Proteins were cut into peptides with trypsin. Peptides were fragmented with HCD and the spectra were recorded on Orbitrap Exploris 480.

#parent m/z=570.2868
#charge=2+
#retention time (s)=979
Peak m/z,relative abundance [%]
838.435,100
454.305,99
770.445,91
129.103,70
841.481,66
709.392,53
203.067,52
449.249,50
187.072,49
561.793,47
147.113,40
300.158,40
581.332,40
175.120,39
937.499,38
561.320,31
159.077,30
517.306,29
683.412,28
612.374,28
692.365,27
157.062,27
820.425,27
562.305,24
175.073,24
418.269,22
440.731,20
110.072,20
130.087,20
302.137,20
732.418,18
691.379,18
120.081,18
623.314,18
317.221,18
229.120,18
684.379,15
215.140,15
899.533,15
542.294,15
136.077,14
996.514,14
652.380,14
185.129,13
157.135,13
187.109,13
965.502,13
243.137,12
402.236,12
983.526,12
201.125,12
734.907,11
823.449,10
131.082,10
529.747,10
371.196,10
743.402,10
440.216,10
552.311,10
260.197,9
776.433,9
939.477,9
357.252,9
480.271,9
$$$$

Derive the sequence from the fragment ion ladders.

The precursor, m/z 570.2868 with charge state 2+, has neutral mass 1138.559 Da.

y-ion series, C-terminus onward, starting at 19.018 (water plus a proton):
y1 147.113: +128.095 = K
y2 260.197: +113.084 = L/I
y3 317.221: +57.024 = G
y4 418.269: +101.048 = T
y5 581.332: +163.063 = Y
y6 709.392: +128.060 = Q
y7 838.435: +129.043 = E
y8 937.499: +99.064 = V
The last y ion falls 202.07 short of MH+, which corresponds to tentatively A + M, or C + V, or D + S, order unknown

b series, N-terminal residue first, counted from a proton (1.007):
b2 203.067: +202.060 = tentatively A + M, or C + V, or D + S, order unknown
b3 302.137: +99.070 = V

Reading, N- to C-terminus: [202.060 Da]VEQYTGLK (unresolved stretches are given as masses). Each L may be isoleucine.

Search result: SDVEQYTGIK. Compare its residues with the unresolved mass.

Gap 202.060 -> SD (202.059)
Its calculated mass is 1138.551 Da, and the precursor gives 1138.559.

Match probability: 0.99
Fragment matches: 838.435: y7 | 129.103: y1-H2O | 709.392: y6 | 203.067: b2 | 147.113: y1 | 581.332: y5 | 937.499: y8 | 692.365: y6-NH3 | 820.425: y7-H2O | 175.073: a2 | 418.269: y4 | 130.087: y1-NH3 | 302.137: b3 | 691.379: y6-H2O | 317.221: y3 | 136.077: Imm-Y | 260.197: y2
Likely co-fragmented peptide: DALASASAPPIK (2+), giving 187.072: b2 | 300.158: b3 | 357.252: y3 | 371.196: b4 | 454.305: y4 | 612.374: y6 | 683.412: y7 | 770.445: y8 | 841.481: y9